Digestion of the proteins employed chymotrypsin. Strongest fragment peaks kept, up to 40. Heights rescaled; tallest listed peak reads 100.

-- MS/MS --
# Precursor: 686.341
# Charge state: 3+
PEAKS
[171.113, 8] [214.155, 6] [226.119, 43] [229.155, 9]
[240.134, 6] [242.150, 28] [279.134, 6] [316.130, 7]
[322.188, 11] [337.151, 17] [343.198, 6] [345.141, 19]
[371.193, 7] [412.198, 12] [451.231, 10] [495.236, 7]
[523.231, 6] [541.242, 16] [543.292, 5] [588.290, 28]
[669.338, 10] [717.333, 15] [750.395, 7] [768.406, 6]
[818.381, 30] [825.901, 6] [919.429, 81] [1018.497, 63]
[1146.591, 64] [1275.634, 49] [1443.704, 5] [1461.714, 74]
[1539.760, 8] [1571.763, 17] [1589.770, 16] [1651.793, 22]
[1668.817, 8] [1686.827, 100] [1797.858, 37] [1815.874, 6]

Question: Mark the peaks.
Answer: 171.113 = GI internal | 214.155 = a3 | 226.119 = y3(2+) | 242.150 = b3 | 316.130 = WE internal | 322.188 = y2 | 343.198 = a4 | 371.193 = b4 | 412.198 = PQW internal | 451.231 = y3 | 541.242 = EPQW internal | 543.292 = WEKV internal | 588.290 = y4 | 669.338 = PQWEK internal | 717.333 = y5 | 768.406 = PQWEKV internal | 818.381 = y6 | 919.429 = y7 | 1018.497 = y8 | 1146.591 = y9 | 1275.634 = y10 | 1443.704 = y11-H2O | 1461.714 = y11 | 1571.763 = y12-H2O | 1589.770 = y12 | 1668.817 = y13-H2O | 1686.827 = y13 | 1797.858 = y14-H2O | 1815.874 = y14

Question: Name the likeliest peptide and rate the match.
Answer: AGIEPQWEKVTTEHERF
Est. probability: 99%
Other possibilities: none close

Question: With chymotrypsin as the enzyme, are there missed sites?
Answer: Uncut after W7; total 1.

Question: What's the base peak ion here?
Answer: The peak at m/z 1686.827 is assigned to y13, which represents the last 13 residues (PQWEKVTTEHERF), charge 1+.